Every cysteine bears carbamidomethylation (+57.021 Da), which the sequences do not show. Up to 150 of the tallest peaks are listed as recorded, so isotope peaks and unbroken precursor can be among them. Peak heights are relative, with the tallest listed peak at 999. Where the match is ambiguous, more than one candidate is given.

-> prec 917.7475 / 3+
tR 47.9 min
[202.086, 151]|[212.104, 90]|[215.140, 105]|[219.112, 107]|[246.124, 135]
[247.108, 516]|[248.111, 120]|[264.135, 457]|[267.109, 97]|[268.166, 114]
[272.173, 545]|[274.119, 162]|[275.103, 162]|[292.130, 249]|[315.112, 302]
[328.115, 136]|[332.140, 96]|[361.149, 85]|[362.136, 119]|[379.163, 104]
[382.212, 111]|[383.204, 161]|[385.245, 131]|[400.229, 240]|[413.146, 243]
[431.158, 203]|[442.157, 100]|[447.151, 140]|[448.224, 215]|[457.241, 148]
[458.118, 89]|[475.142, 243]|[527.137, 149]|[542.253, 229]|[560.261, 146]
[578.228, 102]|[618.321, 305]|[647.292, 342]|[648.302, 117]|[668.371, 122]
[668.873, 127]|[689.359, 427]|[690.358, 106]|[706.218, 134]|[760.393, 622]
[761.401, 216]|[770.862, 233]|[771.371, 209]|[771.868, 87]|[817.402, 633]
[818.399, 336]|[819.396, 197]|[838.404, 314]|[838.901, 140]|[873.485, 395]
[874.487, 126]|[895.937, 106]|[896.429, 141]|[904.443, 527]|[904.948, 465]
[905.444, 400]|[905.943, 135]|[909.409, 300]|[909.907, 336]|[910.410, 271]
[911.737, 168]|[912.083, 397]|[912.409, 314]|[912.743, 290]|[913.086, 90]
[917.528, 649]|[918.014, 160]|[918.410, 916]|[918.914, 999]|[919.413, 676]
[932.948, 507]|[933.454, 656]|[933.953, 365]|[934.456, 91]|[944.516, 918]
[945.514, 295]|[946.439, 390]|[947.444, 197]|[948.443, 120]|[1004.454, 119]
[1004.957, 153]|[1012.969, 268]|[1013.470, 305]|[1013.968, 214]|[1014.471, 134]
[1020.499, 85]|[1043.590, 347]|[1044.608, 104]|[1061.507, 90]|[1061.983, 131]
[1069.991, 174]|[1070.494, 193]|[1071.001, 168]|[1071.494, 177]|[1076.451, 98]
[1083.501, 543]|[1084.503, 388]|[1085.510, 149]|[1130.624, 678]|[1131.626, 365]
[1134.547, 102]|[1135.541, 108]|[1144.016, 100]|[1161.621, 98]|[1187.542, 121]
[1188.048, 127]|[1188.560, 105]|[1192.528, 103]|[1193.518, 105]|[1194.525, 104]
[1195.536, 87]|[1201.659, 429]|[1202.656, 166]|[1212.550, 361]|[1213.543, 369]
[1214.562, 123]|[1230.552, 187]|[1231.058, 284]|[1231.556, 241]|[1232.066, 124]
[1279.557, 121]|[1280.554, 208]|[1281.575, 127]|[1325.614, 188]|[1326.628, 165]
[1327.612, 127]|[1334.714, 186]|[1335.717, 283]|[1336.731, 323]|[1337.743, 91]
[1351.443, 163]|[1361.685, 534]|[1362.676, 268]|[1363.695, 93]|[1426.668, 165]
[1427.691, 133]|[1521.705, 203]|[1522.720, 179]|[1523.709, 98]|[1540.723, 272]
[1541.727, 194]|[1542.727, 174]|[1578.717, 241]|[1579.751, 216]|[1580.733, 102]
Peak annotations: 212.104 is internal GPG | 264.135 is a(2) | 268.166 is internal PGI | 274.119 is b(2)-H2O | 275.103 is b(2)-NH3 | 292.130 is b(2) | 361.149 is b(3)-H2O | 362.136 is b(3)-NH3 | 379.163 is b(3) | 383.204 is y(3)-NH3 | 400.229 is y(3) | 542.253 is y(9)++ | 560.261 is y(4) | 647.292 is y(5) | 770.862 is y(13)++ | 817.402 is y(7) | 818.399 is y(7) iso1 | 819.396 is y(7) iso2 | 895.937 is y(16)-NH3++ | 904.443 is y(16)++ | 904.948 is y(16)++ iso1 | 905.444 is y(16)++ iso2 | 905.943 is y(16)++ iso3 | 911.737 is precursor-H2O+++ | 912.083 is precursor-NH3+++ | 932.948 is y(17)++ | 933.454 is y(17)++ iso1 | 933.953 is y(17)++ iso2 | 934.456 is y(17)++ iso3 | 946.439 is y(8) | 947.444 is y(8) iso1 | 948.443 is y(8) iso2 | 1004.454 is y(18)-NH3++ | 1004.957 is y(18)-NH3++ iso1 | 1012.969 is y(18)++ | 1013.470 is y(18)++ iso1 | 1013.968 is y(18)++ iso2 | 1014.471 is y(18)++ iso3 | 1069.991 is y(19)++ | 1070.494 is y(19)++ iso1 | 1071.001 is y(19)++ iso2 | 1071.494 is y(19)++ iso3 | 1083.501 is y(9) | 1084.503 is y(9) iso1 | 1085.510 is y(9) iso2 | 1193.518 is b(11)-H2O | 1194.525 is b(11)-H2O iso1 | 1195.536 is b(11)-H2O iso2 | 1212.550 is y(10) | 1230.552 is y(22)++ | 1231.058 is y(22)++ iso1 | 1231.556 is y(22)++ iso2 | 1232.066 is y(22)++ iso3 | 1280.554 is b(23)-NH3++ | 1325.614 is y(11) | 1326.628 is y(11) iso1 | 1426.668 is y(12) | 1540.723 is y(13) | 1541.727 is y(13) iso1 | 1542.727 is y(13) iso2
Matches:
1. QYSSFNCGPGINTLEHEGLSCPQR 98%
Modified residues: only the fixed ones
Formula: C115H175N35O40S2
Theoretical neutral mass: 2750.2177 Da
Precursor error: +1.1 ppm
Backbone bonds with an ion: 16 of 23
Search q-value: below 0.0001
Observed mass: 2750.221 Da
Order not fixed by the main ion series: Q1-Y2, S4-F5, P9-I11, G18-L19, P22-R24
Likely interfering peptide: CPGCCASVALAAGLSADR/2 at m/z 918.42, with 315.112 is b(3) | 475.142 is b(4) | 618.321 is y(6) | 689.359 is y(7) | 760.393 is y(8) | 873.485 is y(9) | 944.516 is y(10) | 1043.590 is y(11) | 1130.624 is y(12) | 1201.659 is y(13) | 1361.685 is y(14)

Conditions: Enzymatic digestion was performed using trypsin. Fragmentation type: HCD.